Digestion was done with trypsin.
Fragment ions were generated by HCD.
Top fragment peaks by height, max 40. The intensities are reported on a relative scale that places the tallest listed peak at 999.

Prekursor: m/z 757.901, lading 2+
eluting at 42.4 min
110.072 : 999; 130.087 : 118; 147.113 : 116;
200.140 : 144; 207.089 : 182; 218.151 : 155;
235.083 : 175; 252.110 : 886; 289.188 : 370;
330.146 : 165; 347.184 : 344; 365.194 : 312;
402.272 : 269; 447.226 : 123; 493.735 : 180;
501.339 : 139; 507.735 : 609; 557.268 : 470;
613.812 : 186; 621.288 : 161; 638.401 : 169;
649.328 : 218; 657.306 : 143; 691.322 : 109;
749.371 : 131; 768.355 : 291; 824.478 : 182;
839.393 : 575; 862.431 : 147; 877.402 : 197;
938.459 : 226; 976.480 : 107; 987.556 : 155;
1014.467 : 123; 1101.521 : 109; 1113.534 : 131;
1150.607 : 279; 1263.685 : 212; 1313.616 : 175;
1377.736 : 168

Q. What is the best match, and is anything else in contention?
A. HNIYYWHVIAAK, secure

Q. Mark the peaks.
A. {"y1": 147.113, "y2": 218.151, "y3": 289.188, "y4": 402.272, "y5": 501.339, "y6": 638.401, "y7": 824.478, "y9": 1150.607, "y10": 1263.685, "y11": 1377.736, "b2": 252.110, "b3": 365.194, "b5": 691.322, "b6": 877.402, "b7": 1014.467, "b7++": 507.735, "b8": 1113.534, "b8++": 557.268, "b9++": 613.812, "b10++": 649.328, "y1-NH3": 130.087, "y2-H2O": 200.140, "b2-NH3": 235.083, "b3-H2O": 347.184, "imm(H)": 110.072}

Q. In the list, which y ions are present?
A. y1, y2, y3, y4, y5, y6, y7, y9, y10 and y11.

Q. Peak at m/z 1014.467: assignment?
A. Peak at m/z 1014.467, assigned b7: the first 7 residues (HNIYYWH), charge 1+.

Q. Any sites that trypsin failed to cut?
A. The peptide contains none.

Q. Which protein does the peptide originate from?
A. Anoctamin-6 (ANO6, Q4KMQ2), residues 823 to 834.